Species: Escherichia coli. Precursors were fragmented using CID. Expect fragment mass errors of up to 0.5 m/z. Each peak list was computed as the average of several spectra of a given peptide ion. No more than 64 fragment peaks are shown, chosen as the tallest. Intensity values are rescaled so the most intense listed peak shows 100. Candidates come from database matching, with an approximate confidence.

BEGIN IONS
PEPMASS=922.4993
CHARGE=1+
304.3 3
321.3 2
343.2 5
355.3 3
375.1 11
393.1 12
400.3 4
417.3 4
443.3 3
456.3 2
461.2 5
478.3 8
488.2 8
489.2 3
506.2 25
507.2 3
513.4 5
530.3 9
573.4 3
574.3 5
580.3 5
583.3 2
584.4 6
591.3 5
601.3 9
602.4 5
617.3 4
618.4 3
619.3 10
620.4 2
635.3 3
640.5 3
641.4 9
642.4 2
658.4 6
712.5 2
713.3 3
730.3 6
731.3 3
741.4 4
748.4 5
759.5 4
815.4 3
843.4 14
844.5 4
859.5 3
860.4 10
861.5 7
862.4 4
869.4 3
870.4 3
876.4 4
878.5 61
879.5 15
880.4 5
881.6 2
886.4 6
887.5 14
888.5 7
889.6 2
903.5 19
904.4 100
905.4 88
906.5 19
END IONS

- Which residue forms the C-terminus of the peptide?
  Arginine, i.e. R.

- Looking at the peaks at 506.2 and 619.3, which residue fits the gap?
  The gap is 113.1, which matches leucine or isoleucine (L/I), residue mass 113.1.

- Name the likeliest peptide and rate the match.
  YTQLIER
Match confidence: 99%
Next best: n/a

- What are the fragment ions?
  b3 393.1
b4 506.2
b4 13C 507.2
y4 530.3
b5-H2O 601.3
b5 619.3
b5 13C 620.4
parent-H2O 904.4